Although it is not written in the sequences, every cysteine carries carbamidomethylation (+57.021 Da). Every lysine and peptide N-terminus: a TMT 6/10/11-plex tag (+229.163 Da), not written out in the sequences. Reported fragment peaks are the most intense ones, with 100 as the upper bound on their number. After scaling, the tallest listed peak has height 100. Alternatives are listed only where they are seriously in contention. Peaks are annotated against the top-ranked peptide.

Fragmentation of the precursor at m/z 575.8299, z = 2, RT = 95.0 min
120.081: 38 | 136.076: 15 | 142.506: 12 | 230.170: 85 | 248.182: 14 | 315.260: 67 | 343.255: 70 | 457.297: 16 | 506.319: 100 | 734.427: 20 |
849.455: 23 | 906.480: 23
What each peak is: 343.26 is b1 +I; 506.32 is b2 +Y; 734.43 is b4 +ID; 849.46 is b5 +D; 906.48 is b6 +G; 315.26 is a1; 136.08 is imm. Y; 230.17 is cleaved tag
Call: IYIDDGLL (99%)
Molecular formula: C51[13C]4H88N9[15N]O16
Theoretical neutral mass: 1149.6484 Da
Precursor error: -2.8 ppm
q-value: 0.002
Protein match: Pyruvate kinase (pklr, Q7SXK3)
Position in protein: 180-187
Species: Danio rerio
Measured neutral mass: 1149.645 Da
Cleavage: one end was not made by the enzyme

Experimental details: This sample is of Danio rerio origin. Sample details: material: liver; time: 21 days exposure. enzyme=trypsin. Source instrument: Q Exactive.